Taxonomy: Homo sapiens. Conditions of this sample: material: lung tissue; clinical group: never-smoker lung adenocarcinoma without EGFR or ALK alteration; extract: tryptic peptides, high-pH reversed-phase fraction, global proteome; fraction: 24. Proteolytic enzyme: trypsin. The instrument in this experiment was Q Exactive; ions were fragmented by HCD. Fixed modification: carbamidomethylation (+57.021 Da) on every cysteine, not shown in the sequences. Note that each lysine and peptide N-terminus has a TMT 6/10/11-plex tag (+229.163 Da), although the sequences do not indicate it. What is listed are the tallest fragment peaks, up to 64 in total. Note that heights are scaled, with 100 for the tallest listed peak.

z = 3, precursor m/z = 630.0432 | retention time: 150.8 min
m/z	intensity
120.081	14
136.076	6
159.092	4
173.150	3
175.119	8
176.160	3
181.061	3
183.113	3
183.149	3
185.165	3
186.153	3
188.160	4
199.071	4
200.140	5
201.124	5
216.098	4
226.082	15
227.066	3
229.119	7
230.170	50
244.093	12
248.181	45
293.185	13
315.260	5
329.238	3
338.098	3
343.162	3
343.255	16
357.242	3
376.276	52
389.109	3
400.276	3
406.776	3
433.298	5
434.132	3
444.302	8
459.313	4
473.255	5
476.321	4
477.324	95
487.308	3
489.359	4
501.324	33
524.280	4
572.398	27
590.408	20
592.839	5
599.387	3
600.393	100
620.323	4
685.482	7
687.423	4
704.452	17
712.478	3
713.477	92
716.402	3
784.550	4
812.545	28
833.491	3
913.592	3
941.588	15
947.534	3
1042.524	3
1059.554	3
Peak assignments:
m/z 376.276: y1+ +K
m/z 477.324: y2+ +T
m/z 590.408: y3+ +I
m/z 704.452: y4+ +N
m/z 833.491: y5+ +E
m/z 947.534: y6+ +N
m/z 343.255: b1+ +L
m/z 444.302: b2+ +T
m/z 501.324: b3+ +G
m/z 600.393: b4+ +V
m/z 713.477: b5+ +I
m/z 812.545: b6+ +V
m/z 941.588: b7+ +E
m/z 459.313: y2-H2O+
m/z 572.398: y3-H2O+
m/z 687.423: y4-NH3+
m/z 1059.554: y7-NH3+
m/z 315.260: a1+
m/z 685.482: a5+
m/z 784.550: a6+
m/z 913.592: a7+
m/z 201.124: internal-VE-CO
m/z 216.098: internal-EN-CO
m/z 226.082: internal-EN-H2O
m/z 229.119: internal-VE
m/z 244.093: internal-EN
m/z 343.162: internal-VEN
m/z 230.170: tag ion
Best hit: LTGVIVENENITK (high)
Modifications: only the fixed ones | Monoisotopic mass: 1887.1083 Da | Mass error: -0.3 ppm | Intensity explained: 77% | Backbone bonds with an ion: 12 of 12 | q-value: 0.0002 | From protein: Biorientation of chromosomes in cell division protein 1-like 1 (BOD1L1, Q8NFC6) | Position in protein: 1390-1402 | Species: Homo sapiens | Order not shown by the fragments: none